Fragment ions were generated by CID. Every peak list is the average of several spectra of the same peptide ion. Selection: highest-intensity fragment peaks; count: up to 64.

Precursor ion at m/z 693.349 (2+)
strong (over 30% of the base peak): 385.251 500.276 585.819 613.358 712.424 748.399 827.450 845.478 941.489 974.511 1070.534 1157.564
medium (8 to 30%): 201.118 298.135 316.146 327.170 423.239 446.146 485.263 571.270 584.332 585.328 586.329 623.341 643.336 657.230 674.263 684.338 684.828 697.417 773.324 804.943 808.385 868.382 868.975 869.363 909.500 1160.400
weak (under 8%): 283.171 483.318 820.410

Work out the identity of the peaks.
y3 +PLR = 385.251, y4 +D = 500.276, y5 +I = 613.358, y6 +V = 712.424, y7 +D = 827.450, y8 +N = 941.489, y9 +E = 1070.534, y10 +S = 1157.564, b3 +DLS = 316.146, b7 = 773.324, b3-H2O = 298.135, b6-NH3 = 657.230, a2 = 201.118, parent-H2O(2+) = 684.338, parent-NH3(2+) = 684.828, internal-SEND = 446.146

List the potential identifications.
1) DLSENDVIDPLR | near certain

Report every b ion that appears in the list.
b3 and b7.

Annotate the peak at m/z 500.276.
What appears at m/z 500.276 is y4, namely the last 4 residues (DPLR), charge 1+.

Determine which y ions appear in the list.
y3, y4, y5, y6, y7, y8, y9 and y10.